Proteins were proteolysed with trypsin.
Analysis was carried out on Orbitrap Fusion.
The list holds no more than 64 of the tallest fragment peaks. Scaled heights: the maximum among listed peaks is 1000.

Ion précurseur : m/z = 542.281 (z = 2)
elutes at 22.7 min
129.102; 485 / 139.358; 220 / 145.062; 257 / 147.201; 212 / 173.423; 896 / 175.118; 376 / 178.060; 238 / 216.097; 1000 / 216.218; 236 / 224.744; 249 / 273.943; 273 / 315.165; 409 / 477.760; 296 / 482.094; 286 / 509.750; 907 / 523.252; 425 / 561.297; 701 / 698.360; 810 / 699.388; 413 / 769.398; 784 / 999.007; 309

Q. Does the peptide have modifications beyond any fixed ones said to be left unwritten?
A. No, there is none to report.

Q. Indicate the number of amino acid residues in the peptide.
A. The peptide is 10 residues long.

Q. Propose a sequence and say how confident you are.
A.
* SQVAHGETVR: confident, 99%

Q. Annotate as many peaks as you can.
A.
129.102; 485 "?" / 139.358; 220 "?" / 145.062; 257 "?" / 147.201; 212 "?" / 173.423; 896 "?" / 175.118; 376 "y1" / 178.060; 238 "?" / 216.097; 1000 "b2" / 216.218; 236 "?" / 224.744; 249 "?" / 273.943; 273 "?" / 315.165; 409 "b3" / 477.760; 296 "?" / 482.094; 286 "?" / 509.750; 907 "?" / 523.252; 425 "b5" / 561.297; 701 "y5" / 698.360; 810 "y6" / 699.388; 413 "?" / 769.398; 784 "y7" / 999.007; 309 "?"

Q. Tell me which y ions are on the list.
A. y1, y5, y6 and y7.

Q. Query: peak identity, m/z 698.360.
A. The peak at m/z 698.360 is assigned to y6, which represents the last 6 residues (HGETVR), charge 1+.

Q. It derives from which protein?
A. Knotted carbamoyltransferase YgeW (ABID13_000763, A0ABV2FT14, Enterocloster citroniae), residues 97 to 106; the same sequence is also encoded elsewhere (other genes: 2).